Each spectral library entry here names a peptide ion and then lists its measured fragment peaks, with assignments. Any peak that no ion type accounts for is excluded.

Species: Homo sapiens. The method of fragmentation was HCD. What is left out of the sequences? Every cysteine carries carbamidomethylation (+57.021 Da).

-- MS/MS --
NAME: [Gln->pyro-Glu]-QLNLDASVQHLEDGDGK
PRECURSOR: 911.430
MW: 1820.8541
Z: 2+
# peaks
129.102,18 (y1-H2O);
204.134,48 (y2);
228.134,20 (LN internal);
243.134,18 (LE internal);
339.166,100 (b3);
376.183,36 (y4);
424.255,22 (a4);
452.251,36 (b4);
491.212,28 (y5);
567.279,46 (b5);
620.249,25 (y6);
628.296,28 (y12++);
638.312,18 (b6);
685.809,16 (y13++);
733.336,42 (y7);
870.394,45 (y8);
902.925,29 (precursor-NH3++);
981.428,29 (y9-NH3);
998.458,29 (y9);
1089.536,17 (b10);
1097.523,19 (y10);
1184.554,38 (y11);
1202.617,16 (b11);
1255.602,29 (y12);
1370.625,35 (y13);
1446.678,19 (b13);
1618.717,23 (b15)
Reliability: firm, 99%

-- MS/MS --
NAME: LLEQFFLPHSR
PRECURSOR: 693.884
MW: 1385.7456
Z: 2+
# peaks
120.081,31 (imm. F);
175.119,35 (y1);
199.181,76 (a2);
227.175,42 (b2);
235.119,12 (PH internal);
240.098,16 (EQ-H2O internal);
258.108,18 (EQ internal);
262.152,10 (y2);
295.144,9 (FF internal);
356.217,10 (b3);
387.167,11 (EQF-H2O internal);
399.210,8 (y3);
405.177,9 (EQF internal);
479.235,16 (y4-NH3);
496.263,100 (y4);
609.346,31 (y5);
756.416,44 (y6);
903.484,48 (y7);
1031.542,24 (y8)
Reliability: firm, 99%

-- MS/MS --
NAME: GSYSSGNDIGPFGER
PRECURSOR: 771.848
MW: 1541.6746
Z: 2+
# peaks
136.077,56 (imm. Y);
175.121,17 (y1);
251.105,9 (SY internal);
290.115,24 (b3-H2O);
361.188,13 (y3);
377.148,3 (b4-H2O);
605.308,26 (y5);
645.307,3 (y6-NH3);
662.330,100 (y6);
775.413,38 (y7);
890.442,21 (y8);
1004.480,14 (y9);
1061.513,43 (y10);
1148.542,35 (y11);
1235.565,22 (y12)
Reliability: firm, 99%

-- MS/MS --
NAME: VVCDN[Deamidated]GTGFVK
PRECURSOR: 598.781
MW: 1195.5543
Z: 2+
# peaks
84.081,15 (imm. K-NH3);
120.081,23 (imm. F);
129.102,22 (y1-H2O);
130.086,16 (y1-NH3);
133.043,28 (imm. C(cam));
147.113,32 (y1);
171.149,100 (a2);
199.144,32 (b2);
246.181,7 (y2);
260.107,5 (VC internal);
276.065,11 (CD internal);
359.173,5 (b3);
450.271,7 (y4);
499.716,16 (y9++);
608.339,15 (y6);
723.366,30 (y7);
838.393,28 (y8);
980.413,6 (y9-H2O);
998.423,57 (y9);
1097.494,6 (y10)
Reliability: good, 90%